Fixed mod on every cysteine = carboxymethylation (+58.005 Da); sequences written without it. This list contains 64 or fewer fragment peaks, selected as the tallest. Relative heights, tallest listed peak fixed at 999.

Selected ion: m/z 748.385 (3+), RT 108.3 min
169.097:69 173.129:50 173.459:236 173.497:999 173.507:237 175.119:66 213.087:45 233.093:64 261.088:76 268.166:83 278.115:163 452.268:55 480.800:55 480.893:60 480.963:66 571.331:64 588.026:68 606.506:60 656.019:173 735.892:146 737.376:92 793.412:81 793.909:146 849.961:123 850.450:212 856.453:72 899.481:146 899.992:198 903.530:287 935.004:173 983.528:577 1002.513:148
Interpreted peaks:
983.528,y16++
903.530,y7
935.004,y15++
656.019,y16+++
278.115,b2
793.909,y12++ isotope
735.892,y11++
899.481,y14++
849.961,y13++
268.166,int. PAV
793.412,y12++
261.088,b2-NH3
175.119,y1
452.268,y7++
Call: YNPAVIDFEM(+31.99)KPIYEILR
Posterior probability: 40%
Observed mass: 2242.133 Da

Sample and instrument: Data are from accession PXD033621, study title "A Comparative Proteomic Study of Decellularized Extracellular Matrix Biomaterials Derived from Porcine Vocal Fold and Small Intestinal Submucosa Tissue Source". Sample origin: Sus scrofa. Sample conditions: material: small intestinal submucosa; treatment: decellularized (commercial). The protein sample was treated with trypsin for digestion. Mass spectrometer: Orbitrap Fusion.